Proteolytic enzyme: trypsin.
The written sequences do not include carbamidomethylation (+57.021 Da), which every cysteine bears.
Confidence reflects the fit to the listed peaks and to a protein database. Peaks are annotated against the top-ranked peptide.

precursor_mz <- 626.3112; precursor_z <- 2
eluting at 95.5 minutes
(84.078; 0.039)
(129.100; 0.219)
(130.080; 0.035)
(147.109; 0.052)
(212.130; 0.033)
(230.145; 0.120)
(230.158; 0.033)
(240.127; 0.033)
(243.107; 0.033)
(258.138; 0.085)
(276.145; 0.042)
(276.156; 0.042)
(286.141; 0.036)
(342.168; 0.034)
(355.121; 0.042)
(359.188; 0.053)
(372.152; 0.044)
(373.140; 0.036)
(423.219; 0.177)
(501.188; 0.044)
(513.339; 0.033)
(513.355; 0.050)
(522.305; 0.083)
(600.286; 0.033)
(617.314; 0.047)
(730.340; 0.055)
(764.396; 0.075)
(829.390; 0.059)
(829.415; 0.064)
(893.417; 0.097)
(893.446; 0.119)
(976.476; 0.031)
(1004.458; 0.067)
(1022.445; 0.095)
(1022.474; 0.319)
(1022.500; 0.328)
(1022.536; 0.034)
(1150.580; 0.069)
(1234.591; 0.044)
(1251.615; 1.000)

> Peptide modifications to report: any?
No modifications to list.

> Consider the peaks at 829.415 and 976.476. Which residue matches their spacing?
They sit 147.061 apart, and that matches phenylalanine (F) (residue mass 147.068).

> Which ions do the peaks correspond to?
y2 at 276.156, y3 at 423.219, y6 at 764.396, y7 at 893.446, y8 at 1022.474, y9 at 1150.580, b3 at 359.188, b6 at 730.340, b7 at 829.415, b8 at 976.476, y8-H2O at 1004.458, b3-NH3 at 342.168, prec-H2O²⁺ at 617.314, int ENQ at 372.152

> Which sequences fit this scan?
TKEENQVFEK
Reliability: secure, 99%

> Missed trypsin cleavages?
Count: 1. Location: after K2.